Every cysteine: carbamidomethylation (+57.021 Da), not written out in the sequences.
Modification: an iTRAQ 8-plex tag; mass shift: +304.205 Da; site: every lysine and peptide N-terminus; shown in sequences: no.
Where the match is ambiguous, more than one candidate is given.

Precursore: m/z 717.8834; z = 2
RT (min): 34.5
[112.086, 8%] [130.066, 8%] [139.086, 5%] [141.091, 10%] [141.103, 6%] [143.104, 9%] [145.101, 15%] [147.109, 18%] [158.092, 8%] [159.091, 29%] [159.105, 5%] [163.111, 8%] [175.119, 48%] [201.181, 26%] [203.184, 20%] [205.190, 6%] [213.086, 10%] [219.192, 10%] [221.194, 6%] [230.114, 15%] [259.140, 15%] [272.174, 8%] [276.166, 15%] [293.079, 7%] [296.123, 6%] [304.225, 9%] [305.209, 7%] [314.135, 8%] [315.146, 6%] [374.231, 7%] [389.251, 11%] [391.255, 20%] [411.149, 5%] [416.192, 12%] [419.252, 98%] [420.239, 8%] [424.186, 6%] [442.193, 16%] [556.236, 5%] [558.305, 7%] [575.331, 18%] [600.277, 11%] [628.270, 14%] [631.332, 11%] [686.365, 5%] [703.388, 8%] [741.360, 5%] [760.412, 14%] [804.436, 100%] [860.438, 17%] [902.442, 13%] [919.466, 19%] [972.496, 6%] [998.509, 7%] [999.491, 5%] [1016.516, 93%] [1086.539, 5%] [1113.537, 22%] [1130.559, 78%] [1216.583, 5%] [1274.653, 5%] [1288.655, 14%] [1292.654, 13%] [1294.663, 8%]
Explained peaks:
112.086,immonium R-NH3
158.092,y1-NH3
159.091,immonium W
175.119,y1
213.086,PD internal
230.114,TQ internal
259.140,y2-NH3
276.166,y2
296.123,PDT-H2O internal
314.135,PDT internal
315.146,QW internal
389.251,y3
416.192,TQW internal
419.252,b1
442.193,PDTQ internal
558.305,y4-NH3
575.331,y4
628.270,PDTQW internal
631.332,b3
686.365,y5-NH3
703.388,y5
741.360,PDTQWI internal
804.436,y6
860.438,b5
902.442,y7-NH3
919.466,y7
998.509,y8-H2O
999.491,y8-NH3
1016.516,y8
Assignment: NPDTQWITR
How sure: high
Modifications: only the fixed ones; Formula: C56[13C]7H99N18[15N]O19; Share of listed intensity explained: 60%; Bonds covered: 8 of 8; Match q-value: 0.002; Protein: Ribosomal protein L15 (RPL15, A0A452ELX4); Protein's organism: Capra hircus; Neutral mass: 1433.752 Da

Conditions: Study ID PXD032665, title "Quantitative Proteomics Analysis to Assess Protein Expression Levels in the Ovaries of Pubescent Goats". Sample organism: Capra hircus. Conditions of this sample: strain: Anhui white goat; material: ovary; itraq mix: prepubertal and pubertal ovaries. Protein digestion was performed with trypsin. MS used: Q Exactive HF.